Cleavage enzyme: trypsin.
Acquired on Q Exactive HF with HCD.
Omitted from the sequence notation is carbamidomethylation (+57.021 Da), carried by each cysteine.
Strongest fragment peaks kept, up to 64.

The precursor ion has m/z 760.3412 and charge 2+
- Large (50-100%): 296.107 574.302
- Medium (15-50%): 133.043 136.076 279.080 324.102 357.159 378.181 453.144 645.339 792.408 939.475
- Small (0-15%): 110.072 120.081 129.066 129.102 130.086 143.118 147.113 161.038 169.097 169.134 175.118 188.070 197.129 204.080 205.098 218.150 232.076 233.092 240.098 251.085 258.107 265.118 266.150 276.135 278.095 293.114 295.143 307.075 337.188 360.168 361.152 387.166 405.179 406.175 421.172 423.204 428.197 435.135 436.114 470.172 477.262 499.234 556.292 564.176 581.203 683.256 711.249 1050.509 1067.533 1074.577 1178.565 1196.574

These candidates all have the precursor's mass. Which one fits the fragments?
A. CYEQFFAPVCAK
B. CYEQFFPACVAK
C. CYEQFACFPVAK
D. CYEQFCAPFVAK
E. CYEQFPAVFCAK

CYEQFFAPVCAK, candidate A. Matched b and y ions stand at 12 for A, 10 for B, 9 for C, 9 for D and 10 for E.

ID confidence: very strong
Fragment matches:
120.081 → Imm-F
129.102 → y_1-H2O
130.086 → y_1-NH3
133.043 → a_1
136.076 → Imm-Y
147.113 → y_1
169.097 → int AP
169.134 → int PV-CO
197.129 → int PV
204.080 → int CA-CO
218.150 → y_2
232.076 → int CA
240.098 → int EQ-H2O
258.107 → int EQ
265.118 → int YE-CO
276.135 → int QF
293.114 → int YE
295.143 → int FF
296.107 → a_2
324.102 → b_2
357.159 → int PVC
360.168 → y_3-H2O
361.152 → y_3-NH3
378.181 → y_3
387.166 → int EQF-H2O
405.179 → int EQF
421.172 → int YEQ
423.204 → int QFF
428.197 → int APVC
435.135 → b_3-H2O
453.144 → b_3
564.176 → b_4-NH3
574.302 → y_5
581.203 → b_4
645.339 → y_6
711.249 → b_5-NH3
792.408 → y_7
939.475 → y_8
1050.509 → y_9-NH3
1067.533 → y_9
1178.565 → y_10-H2O
1196.574 → y_10